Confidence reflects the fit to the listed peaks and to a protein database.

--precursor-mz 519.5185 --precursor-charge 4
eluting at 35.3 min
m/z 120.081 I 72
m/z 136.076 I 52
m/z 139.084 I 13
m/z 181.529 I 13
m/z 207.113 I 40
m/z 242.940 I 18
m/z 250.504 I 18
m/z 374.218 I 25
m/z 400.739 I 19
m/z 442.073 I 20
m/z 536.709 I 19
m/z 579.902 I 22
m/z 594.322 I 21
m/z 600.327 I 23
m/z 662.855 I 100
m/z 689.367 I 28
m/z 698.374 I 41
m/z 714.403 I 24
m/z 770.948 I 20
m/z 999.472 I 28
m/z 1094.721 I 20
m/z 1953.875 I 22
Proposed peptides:
1) FEEELAAREAELNAKAQR (60%)
Measured neutral mass: 2074.045 Da
What each peak is:
m/z 120.081 I 72 immonium F
m/z 136.076 I 52 ?
m/z 139.084 I 13 ?
m/z 181.529 I 13 ?
m/z 207.113 I 40 ?
m/z 242.940 I 18 ?
m/z 250.504 I 18 ?
m/z 374.218 I 25 y3
m/z 400.739 I 19 y7²⁺
m/z 442.073 I 20 ?
m/z 536.709 I 19 ?
m/z 579.902 I 22 ?
m/z 594.322 I 21 ?
m/z 600.327 I 23 y16³⁺
m/z 662.855 I 100 ?
m/z 689.367 I 28 ?
m/z 698.374 I 41 ?
m/z 714.403 I 24 y13²⁺
m/z 770.948 I 20 ?
m/z 999.472 I 28 ?
m/z 1094.721 I 20 ?
m/z 1953.875 I 22 ?

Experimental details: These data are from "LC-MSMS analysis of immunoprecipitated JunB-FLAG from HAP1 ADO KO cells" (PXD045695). Sample source (organism): Homo sapiens. Sample details: strain: HAP1; material: cells; genotype: ADO knockout, transfected with JUNB-FLAG plasmid; health: chronic myelogenous leukemia derived cell line; treatment: non-targeting control siRNA; dose: 25 nM siRNA; medium: IMDM; extract: JUNB-FLAG immunoprecipitation (Flag-Trap), Arg-C digest. Fragmentation: HCD; instrument: Orbitrap Eclipse.